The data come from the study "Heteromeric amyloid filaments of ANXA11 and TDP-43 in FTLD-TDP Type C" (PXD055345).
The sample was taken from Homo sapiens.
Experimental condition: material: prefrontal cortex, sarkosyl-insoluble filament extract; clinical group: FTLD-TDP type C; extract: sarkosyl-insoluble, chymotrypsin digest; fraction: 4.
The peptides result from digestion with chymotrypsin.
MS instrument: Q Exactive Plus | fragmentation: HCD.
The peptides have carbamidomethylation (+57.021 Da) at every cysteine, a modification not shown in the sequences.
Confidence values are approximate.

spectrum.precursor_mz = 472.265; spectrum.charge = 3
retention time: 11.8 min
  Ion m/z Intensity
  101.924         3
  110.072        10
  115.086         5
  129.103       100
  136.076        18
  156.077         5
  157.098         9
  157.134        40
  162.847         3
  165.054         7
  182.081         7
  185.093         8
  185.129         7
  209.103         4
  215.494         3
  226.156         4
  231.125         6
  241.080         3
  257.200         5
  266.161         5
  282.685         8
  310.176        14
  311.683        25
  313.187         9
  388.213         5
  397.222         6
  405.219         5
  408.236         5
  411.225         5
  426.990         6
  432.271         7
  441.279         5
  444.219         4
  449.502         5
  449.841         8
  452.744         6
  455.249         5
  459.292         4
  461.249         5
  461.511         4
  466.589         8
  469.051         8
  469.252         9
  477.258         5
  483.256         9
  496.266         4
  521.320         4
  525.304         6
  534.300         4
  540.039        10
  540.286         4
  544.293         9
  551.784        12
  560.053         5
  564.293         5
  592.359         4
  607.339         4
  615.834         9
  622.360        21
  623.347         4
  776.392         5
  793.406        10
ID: AIKHAASNPSKKY
Reliability: 0.99
Elemental formula: C63H103N19O18
Share of listed intensity explained: 42%
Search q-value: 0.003
Taxon: Homo sapiens
Neutral mass: 1413.773 Da
Explained peaks: a(2) = 157.134 | y(5)^2 = 311.683 | y(5) = 622.360 | immonium Y = 136.076 | y(2) = 310.176 | y(10)^2 = 551.784 | immonium H = 110.072 | int. PSK = 313.187 | y(11)^2 = 615.834 | y(9)^2 = 483.256 | parent-NH3^3 = 466.589 | y(1) = 182.081 | b(2) = 185.129 | b(4)-H2O = 432.271 | b(8)^2 = 397.222 | y(4) = 525.304 | b(8)-H2O^2 = 388.213 | int. KHAA = 408.236 | int. PSKK = 441.279 | b(6) = 592.359 | b(5) = 521.320